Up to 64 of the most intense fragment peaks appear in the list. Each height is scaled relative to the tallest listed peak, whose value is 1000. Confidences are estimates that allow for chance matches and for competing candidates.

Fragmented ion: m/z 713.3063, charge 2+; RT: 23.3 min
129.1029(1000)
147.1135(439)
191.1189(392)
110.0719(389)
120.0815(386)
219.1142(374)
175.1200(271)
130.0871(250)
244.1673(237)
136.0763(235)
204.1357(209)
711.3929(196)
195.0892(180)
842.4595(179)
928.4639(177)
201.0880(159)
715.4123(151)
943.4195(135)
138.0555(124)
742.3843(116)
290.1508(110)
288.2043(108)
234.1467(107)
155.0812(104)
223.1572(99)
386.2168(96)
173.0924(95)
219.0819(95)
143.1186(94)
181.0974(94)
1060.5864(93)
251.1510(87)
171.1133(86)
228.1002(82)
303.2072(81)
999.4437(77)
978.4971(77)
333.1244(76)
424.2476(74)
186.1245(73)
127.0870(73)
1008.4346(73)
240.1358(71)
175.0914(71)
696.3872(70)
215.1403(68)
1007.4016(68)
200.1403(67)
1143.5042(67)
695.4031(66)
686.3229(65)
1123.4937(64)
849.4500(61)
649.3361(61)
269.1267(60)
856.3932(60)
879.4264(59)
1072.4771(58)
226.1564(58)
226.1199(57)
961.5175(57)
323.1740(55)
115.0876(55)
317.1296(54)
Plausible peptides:
#1 AFAESSM(+15.99)SM(+15.99)AFSK (very strong, 99%)
Mods: oxidation on M7 and oxidation on M9 | Monoisotopic mass: 1424.5952 Da | Cleavages seen: 5 of 12
Explained peaks: y1-H2O = 129.1029 | y1 = 147.1135 | a2 = 191.1189 | Imm-F = 120.0815 | b2 = 219.1142 | y1-NH3 = 130.0871 | y9-CH4SO = 943.4195 | b3 = 290.1508 | y2 = 234.1467 | y11-CH4SO = 1143.5042 | y6 = 686.3229 | y8-CH4SO = 856.3932

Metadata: Digestion enzyme: trypsin. MS2 fragmentation method: HCD.